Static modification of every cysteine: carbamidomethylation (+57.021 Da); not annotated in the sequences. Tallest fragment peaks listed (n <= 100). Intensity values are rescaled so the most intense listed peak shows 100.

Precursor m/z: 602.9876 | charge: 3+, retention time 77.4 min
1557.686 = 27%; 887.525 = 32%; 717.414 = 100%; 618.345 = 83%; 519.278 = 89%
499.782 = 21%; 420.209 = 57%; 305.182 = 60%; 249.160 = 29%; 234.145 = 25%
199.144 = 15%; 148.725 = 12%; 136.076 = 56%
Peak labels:
  234.145 y2
  305.182 y3
  420.209 y4
  519.278 y5
  618.345 y6
  717.414 y7
  887.525 y9
  499.782 y10-17(2+)
  249.160 a2
  199.144 int(VV)
  136.076 imm. Y
Sequences that fit:
#1 YLGLTEDQGLVVVDASK (0.90)
PTMs: none; Elemental formula: C80H131N19O28; Intensity explained: 93%; Bond coverage: 7 of 16; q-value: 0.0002; Species: Mus musculus; Neutral mass: 1805.941 Da; Residues whose order the peaks leave open: Y1-Q8, G9-L10, S16-K17

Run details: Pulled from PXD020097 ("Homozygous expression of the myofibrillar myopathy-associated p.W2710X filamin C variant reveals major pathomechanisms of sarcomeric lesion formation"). Organism of origin: Mus musculus. Sample details: material: soleus muscle fiber sarcoplasm, laser-microdissected; extract: tryptic digest. Proteolysis was carried out with trypsin. What were the spectra measured on? Q Exactive.